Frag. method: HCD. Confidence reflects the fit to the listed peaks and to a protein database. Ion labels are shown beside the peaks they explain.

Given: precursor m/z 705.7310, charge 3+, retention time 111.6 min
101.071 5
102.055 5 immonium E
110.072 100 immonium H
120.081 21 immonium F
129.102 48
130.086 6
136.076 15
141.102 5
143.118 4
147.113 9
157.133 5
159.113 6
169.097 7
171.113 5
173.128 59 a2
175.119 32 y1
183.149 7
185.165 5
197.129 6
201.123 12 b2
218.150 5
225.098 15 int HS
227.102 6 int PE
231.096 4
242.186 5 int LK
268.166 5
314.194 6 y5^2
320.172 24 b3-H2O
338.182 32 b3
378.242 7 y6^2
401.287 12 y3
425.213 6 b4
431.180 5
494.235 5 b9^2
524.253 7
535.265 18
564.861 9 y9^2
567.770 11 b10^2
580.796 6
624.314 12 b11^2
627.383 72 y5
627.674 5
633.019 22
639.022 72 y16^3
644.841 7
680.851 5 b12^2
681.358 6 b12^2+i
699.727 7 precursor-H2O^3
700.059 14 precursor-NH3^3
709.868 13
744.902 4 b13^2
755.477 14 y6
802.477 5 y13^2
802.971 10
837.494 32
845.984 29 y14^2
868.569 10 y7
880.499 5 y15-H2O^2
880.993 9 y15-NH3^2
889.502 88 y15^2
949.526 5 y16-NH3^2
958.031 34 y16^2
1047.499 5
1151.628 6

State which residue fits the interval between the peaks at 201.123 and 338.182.
For a gap of 137.059, the match is histidine (H), with residue mass 137.059.

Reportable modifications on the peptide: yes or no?
The answer is no.

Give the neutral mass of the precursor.
It comes to 2114.171 Da, via (m/z − 1.00728) × 3.

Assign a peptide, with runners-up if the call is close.
SIHSSGFRDFLLKPELLR
Confidence: 0.99